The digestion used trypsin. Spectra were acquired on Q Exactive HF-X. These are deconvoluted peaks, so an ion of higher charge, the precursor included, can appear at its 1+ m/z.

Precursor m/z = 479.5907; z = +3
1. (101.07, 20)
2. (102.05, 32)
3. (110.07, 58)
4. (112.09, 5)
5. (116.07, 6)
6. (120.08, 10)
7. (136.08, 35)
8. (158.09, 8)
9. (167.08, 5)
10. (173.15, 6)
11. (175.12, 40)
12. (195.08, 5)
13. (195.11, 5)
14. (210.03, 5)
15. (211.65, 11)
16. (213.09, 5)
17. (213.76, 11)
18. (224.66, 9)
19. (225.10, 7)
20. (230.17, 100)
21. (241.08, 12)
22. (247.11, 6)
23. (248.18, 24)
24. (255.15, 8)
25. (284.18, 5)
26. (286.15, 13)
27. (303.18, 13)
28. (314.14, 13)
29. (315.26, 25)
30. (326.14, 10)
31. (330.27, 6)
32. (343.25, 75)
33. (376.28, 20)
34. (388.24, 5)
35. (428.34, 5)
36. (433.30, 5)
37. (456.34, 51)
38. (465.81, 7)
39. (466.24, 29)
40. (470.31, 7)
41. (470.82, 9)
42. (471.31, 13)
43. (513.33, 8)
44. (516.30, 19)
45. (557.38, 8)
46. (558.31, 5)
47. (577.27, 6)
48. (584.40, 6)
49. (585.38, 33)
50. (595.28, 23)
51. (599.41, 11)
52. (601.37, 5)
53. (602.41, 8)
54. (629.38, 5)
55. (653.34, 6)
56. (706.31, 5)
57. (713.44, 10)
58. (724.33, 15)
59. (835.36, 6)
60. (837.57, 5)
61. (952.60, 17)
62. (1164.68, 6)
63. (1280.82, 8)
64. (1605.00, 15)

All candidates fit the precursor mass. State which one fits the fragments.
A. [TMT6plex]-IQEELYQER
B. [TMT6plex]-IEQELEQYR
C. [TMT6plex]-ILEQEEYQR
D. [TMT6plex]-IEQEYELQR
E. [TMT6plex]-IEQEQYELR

C
Ion types: b and y; matched: 4 for A, 4 for B, 9 for C, 3 for D and 2 for E.

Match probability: 99%
Peaks accounted for: 101.07: imm(Q) | 102.05: imm(E) | 112.09: imm(R-NH3) | 136.08: imm(Y) | 158.09: y1-NH3 | 175.12: y1 | 230.17: intact tag | 286.15: y2-NH3 | 303.18: y2 | 315.26: a1 | 343.25: b1 | 428.34: a2 | 456.34: b2 | 466.24: y3 | 557.38: a3 | 577.27: y4-H2O | 585.38: b3 | 595.28: y4 | 706.31: y5-H2O | 713.44: b4 | 724.33: y5 | 835.36: y6-NH3